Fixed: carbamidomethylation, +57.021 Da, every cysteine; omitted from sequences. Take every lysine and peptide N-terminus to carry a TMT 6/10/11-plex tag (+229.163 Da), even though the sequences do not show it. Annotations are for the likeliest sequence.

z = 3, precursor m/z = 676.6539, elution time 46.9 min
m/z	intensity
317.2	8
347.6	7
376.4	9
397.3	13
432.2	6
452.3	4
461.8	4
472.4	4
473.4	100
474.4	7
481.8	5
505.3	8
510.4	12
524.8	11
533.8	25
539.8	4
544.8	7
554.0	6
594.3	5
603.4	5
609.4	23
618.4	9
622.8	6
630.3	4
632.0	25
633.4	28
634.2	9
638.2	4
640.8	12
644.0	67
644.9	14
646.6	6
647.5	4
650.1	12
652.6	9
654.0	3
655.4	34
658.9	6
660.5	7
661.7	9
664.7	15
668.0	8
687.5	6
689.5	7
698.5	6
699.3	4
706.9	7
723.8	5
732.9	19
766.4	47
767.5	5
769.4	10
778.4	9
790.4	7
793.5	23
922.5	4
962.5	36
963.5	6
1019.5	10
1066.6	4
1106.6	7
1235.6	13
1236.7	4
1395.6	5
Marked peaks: y1 +K at 376.4; y2 +P at 473.4; y3 +C at 633.4; y3^2 at 317.2; y4 +C at 793.5; y4^2 at 397.3; y5 +E at 922.5; y5^2 at 461.8; y6^2 +S at 505.3; y7 +G at 1066.6; y7^2 at 533.8; y9^2 +PV at 632.0; b3 +EDE at 603.4; b4 +Y at 766.4; b6 +PV at 962.5; b6^2 at 481.8; b7 +G at 1019.5; b7^2 at 510.4; b8 +S at 1106.6; b8^2 at 554.0; b9 +E at 1235.6; b9^2 at 618.4; b10 +C at 1395.6; b10^2 at 698.5; y7-H2O^2 at 524.8; y9-H2O^2 at 622.8; b8-H2O^2 at 544.8; b9-H2O^2 at 609.4; b10-H2O^2 at 689.5; y3 M+1 at 634.2; b4 M+1 at 767.5; b6 M+1 at 963.5; b9 M+1 at 1236.7
Putative peptide: EDEYPVGSECCPK (99%)
Mods: only the fixed ones
Cleavages seen: 9 of 12
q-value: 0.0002
Precursor neutral mass: 2026.940 Da
Order not fixed by the main ion series: E1-E3, P5-V6

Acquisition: Sample source (organism): Homo sapiens. Recorded for this sample: run type: fraction series; strain: Jurkat; material: cells; health: T-cell acute lymphoblastic leukemia cell line; time: 4 hours; tmt channels: vehicle (DMSO) x3, ALV1 1 µM, ALV2 1 µM; fraction: 23. Peptides were produced with trypsin as the protease. Recorded with CID fragmentation (instrument: Orbitrap Fusion Lumos). Low-resolution MS/MS; allow 0.5 m/z on fragment masses.